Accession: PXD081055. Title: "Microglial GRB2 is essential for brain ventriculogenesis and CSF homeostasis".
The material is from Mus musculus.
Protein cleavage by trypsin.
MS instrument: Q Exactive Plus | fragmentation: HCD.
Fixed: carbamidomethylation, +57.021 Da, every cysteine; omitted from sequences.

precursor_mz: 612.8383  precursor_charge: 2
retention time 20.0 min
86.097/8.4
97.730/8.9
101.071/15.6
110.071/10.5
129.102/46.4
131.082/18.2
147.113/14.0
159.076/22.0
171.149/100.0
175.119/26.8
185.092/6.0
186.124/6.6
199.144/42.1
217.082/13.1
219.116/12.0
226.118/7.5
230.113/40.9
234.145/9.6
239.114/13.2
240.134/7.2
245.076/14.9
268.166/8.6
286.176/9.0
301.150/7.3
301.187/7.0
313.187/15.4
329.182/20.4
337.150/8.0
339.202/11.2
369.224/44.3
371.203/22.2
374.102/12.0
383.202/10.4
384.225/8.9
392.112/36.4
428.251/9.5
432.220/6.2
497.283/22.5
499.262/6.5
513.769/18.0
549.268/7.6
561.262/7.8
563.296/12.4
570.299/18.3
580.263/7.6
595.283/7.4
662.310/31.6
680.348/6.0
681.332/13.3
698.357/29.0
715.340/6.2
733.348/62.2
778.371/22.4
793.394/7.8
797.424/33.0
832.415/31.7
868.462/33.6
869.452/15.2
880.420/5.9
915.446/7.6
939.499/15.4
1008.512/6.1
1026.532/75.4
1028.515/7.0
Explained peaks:
* 101.071 = imm Q
* 110.071 = imm H
* 129.102 = y(1)-H2O
* 131.082 = int SA-CO
* 147.113 = y(1)
* 159.076 = int SA
* 171.149 = a(2)
* 199.144 = b(2)
* 230.113 = int SAA
* 234.145 = y(2)
* 268.166 = b(3)-H2O
* 286.176 = b(3)
* 329.182 = int VSAA
* 339.202 = b(4)-H2O
* 371.203 = y(3)
* 428.251 = b(5)
* 499.262 = y(4)
* 513.769 = y(10)++
* 570.299 = y(5)
* 680.348 = y(6)-H2O
* 681.332 = y(6)-NH3
* 698.357 = y(6)
* 797.424 = y(7)
* 868.462 = y(8)
* 939.499 = y(9)
* 1008.512 = y(10)-H2O
* 1026.532 = y(10)
Sequence: VVSAAVQAQHSK (confident, 99%)
Molecular formula: C52H89N17O17 | Calculated monoisotopic mass: 1223.6622 Da | Mass error: -0.2 ppm | Bond coverage: 10 of 11 | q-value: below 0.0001 | Species: Mus musculus | Observed mass: 1223.662 Da